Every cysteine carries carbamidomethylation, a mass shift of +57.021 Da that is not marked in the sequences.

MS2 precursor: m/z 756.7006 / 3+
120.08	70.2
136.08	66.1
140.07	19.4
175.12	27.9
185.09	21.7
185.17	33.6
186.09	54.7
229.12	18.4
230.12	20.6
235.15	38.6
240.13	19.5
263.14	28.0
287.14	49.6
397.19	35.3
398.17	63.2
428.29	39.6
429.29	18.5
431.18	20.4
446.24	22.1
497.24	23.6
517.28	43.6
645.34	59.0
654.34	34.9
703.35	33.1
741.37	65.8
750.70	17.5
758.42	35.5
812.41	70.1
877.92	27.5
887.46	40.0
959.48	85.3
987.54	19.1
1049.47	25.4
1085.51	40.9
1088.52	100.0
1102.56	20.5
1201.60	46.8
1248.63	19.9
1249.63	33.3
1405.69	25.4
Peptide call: QTGQVEGYGFIEFASHAAAER (confidence 99%)
PTMs: none | Calculated mass: 2267.0607 Da | Mass error: +8.5 ppm | Bonds covered: 13 of 20
Assignments:
120.08 imm. F
136.08 imm. Y
175.12 y1
186.09 GQ internal
229.12 VE internal
230.12 b2
287.14 b3
397.19 b4-H2O
398.17 b4-NH3
446.24 y4
497.24 b5-NH3
517.28 y5
654.34 y6
703.35 y13^2+
741.37 y7
750.70 p-H2O^3+
812.41 y8
877.92 y16^2+
959.48 y9
1049.47 b10-H2O
1088.52 y10
1201.60 y11
1405.69 y13

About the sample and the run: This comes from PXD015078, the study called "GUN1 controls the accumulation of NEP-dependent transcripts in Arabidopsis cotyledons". Sample origin: Arabidopsis thaliana. Sample conditions: strain: Col-0; genotype: wild type; material: seedlings (cotyledons); treatment: lincomycin; time: 6 days after sowing; extract: soluble protein fraction. Enzyme: trypsin. Instrument = Q Exactive.